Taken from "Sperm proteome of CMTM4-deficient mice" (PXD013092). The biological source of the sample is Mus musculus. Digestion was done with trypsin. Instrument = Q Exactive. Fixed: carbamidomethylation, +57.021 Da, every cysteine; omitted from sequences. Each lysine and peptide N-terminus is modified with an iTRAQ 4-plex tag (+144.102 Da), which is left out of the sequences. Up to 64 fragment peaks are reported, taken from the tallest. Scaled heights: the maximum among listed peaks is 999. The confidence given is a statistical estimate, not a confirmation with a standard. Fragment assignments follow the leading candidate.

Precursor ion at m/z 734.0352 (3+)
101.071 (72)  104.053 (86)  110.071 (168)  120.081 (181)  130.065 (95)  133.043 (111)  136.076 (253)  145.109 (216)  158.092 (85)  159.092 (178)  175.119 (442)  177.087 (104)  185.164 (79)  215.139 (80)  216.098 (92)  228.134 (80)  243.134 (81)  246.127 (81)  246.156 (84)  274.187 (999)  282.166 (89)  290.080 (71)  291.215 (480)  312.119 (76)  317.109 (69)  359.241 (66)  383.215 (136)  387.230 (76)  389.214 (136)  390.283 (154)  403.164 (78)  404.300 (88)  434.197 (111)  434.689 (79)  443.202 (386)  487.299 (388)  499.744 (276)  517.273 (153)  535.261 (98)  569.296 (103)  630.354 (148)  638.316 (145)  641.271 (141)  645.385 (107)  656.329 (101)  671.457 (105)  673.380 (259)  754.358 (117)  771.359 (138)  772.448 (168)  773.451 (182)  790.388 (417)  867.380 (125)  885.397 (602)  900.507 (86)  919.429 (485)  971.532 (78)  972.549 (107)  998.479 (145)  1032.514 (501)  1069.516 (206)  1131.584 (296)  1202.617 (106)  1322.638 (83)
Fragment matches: 175.119 y1 +R | 274.187 y2 +V | 389.214 y3 +D | 517.273 y4 +Q | 630.354 y5 +L | 790.388 y6 +C | 919.429 y7 +E | 1032.514 y8 +L | 1131.584 y9 +V | 1202.617 y10 +A | 282.166 b1 +H | 383.215 b2 +T | 569.296 b3 +W | 656.329 b4 +S | 771.359 b5 +N(deam) | 885.397 b6 +N | 443.202 b6^2+ | 998.479 b7 +L | 499.744 b7^2+ | 1069.516 b8 +A | 535.261 b8^2+ | 158.092 y1-NH3 | 638.316 b4-H2O | 867.380 b6-H2O | 434.197 b6-H2O^2+ | 434.689 b6-NH3^2+ | 215.139 internal LE-CO | 228.134 internal NL | 243.134 internal LE | 290.080 internal EC | 317.109 internal SN(deam)N | 403.164 internal LEC | 101.071 imm Q | 110.071 imm H | 133.043 imm C(cam) | 159.092 imm W | 145.109 intact tag
First choice: HTWSN(deam)NLAVLECLQDVR
How sure: 0.75
Not ruled out: HTWSNN(deam)LAVLECLQDVR (prob. 0.25)
Protein match: Golgi apparatus protein 1 (Glg1, Q61543) | Location: 125-141 | Organism: Mus musculus | Observed mass: 2199.084 Da